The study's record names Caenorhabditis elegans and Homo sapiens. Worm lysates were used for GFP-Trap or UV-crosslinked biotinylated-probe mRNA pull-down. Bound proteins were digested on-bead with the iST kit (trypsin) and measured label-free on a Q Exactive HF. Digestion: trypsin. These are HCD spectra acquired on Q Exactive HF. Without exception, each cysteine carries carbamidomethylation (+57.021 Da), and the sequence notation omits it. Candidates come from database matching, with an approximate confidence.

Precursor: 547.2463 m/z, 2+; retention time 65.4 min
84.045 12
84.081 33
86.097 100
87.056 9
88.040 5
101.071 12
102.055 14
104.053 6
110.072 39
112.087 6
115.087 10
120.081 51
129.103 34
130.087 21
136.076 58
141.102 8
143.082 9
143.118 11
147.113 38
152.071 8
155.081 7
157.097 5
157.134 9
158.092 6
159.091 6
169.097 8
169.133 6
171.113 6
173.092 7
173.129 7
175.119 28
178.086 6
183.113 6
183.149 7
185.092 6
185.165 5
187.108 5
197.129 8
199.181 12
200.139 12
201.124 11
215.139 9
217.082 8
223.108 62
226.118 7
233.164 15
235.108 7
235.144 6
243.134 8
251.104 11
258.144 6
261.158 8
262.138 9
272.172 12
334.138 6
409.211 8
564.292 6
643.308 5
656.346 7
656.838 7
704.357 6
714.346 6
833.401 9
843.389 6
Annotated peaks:
y1 147.113
y2 262.138
y3 409.211
y5 643.308
y6 714.346
y7 843.389
b2 251.104
y1-18 129.103
y1-17 130.087
a2 223.108
internal-AFD 334.138
imm E-18 84.045
imm K-17 84.081
imm D 88.040
imm E 102.055
imm F 120.081
imm Y 136.076
Leading candidate: SYEAYAFDK
ID confidence: very high, 99%
Precursor error: +1.5 ppm
Matched intensity: 43%
Bond coverage: 6 of 8
Protein match: p-GlycoProtein related (pgp-5, Q17645)
Protein positions: 708-716
Organism: Caenorhabditis elegans
Measured neutral mass: 1092.478 Da
Residues whose order the peaks leave open: S1-Y2, Y5-A6